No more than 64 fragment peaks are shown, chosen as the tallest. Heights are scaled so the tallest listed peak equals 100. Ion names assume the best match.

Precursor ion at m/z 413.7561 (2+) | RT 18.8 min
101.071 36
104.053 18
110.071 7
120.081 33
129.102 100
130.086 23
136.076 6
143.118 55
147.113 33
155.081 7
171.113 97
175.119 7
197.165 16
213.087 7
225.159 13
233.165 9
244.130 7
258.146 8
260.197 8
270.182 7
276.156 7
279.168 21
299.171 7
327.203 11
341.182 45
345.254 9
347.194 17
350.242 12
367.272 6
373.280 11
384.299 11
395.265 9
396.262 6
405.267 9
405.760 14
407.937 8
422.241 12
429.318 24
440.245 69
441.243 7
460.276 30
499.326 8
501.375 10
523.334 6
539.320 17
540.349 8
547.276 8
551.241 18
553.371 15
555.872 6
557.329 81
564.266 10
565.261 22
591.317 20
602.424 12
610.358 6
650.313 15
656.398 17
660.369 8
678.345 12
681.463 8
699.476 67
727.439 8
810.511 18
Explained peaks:
ion	m/z
y4+	460.276
y5+	557.329
y5++	279.168
y6+	656.398
y7+	727.439
b2+	171.113
b3+	270.182
b6+	610.358
y5-H2O+	539.320
a2+	143.118
int PDK	341.182
Peptide matches: {"VAVPDKVV": "very strong"}
Modifications: none
Formula: C38H67N9O11
Calculated monoisotopic mass: 825.4960 Da
Precursor mass error: +2.0 ppm
Matched intensity: 31%
Backbone bonds with an ion: 5 of 7
Protein match: Polysaccharide deacetylase (Amuc_1500, B2UL49)
Residues: 84-91
Specificity: one end was not made by the enzyme
Order not shown by the fragments: D5-K6

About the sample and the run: In terms of species, the sample is from Akkermansia muciniphila ATCC BAA-835. Recorded for this sample: strain: MucT (ATCC BAA-835); material: cells; medium: basal medium; treatment: vehicle control; time: 12 h. The digestion used trypsin. Run on Orbitrap Exploris 480, fragmented with HCD.